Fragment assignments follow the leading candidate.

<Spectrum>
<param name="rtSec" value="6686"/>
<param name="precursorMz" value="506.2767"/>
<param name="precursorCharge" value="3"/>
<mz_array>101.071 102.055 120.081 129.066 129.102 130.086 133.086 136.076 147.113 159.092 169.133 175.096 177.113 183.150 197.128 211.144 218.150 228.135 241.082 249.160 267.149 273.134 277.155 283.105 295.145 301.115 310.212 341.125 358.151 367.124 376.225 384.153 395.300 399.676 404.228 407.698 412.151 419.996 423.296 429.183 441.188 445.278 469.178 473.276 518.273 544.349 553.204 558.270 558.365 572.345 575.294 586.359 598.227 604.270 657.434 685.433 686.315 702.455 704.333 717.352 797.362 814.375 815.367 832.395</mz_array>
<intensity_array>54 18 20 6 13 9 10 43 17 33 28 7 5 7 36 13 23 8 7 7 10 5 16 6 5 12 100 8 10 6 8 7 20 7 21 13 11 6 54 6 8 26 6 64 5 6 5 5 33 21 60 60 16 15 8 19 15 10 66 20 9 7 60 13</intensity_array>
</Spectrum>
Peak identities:
y1 +K 147.113
y2 +A 218.150
y3 +W 404.228
y4 +N 518.273
y5 +G 575.294
y6 +E 704.333
y7 +Q 832.395
b2 +IP 211.144
b3 +V 310.212
b4 +L 423.296
b5 +Y 586.359
b6 +V 685.433
y1-H2O 129.102
y1-NH3 130.086
y5-NH3 558.270
y7-NH3 815.367
y7-H2O^2 407.698
a2 183.150
a4 395.300
a5 558.365
a6 657.434
internal PV-CO 169.133
internal PV 197.128
internal VQ 228.135
internal LY-CO 249.160
internal LY 277.155
internal EGN-H2O 283.105
internal EGN 301.115
internal GNW 358.151
internal VLY 376.225
internal PVLY 473.276
internal PVLYV 572.345
immonium Q 101.071
immonium E 102.055
immonium Y 136.076
immonium W 159.092
Peptide: IPVLYVQEGNWAK
Estimated confidence: secure, 99%
Modified residues: none; Calculated monoisotopic mass: 1515.8086 Da; Mass error: -0.2 ppm; Backbone bonds with an ion: 11 of 12; Organism: Saccharomyces cerevisiae

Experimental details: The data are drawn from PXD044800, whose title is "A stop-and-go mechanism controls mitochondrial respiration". The material is from Saccharomyces cerevisiae. Sample conditions: material: mitochondria. Enzyme: trypsin. Which instrument? Orbitrap Exploris 480.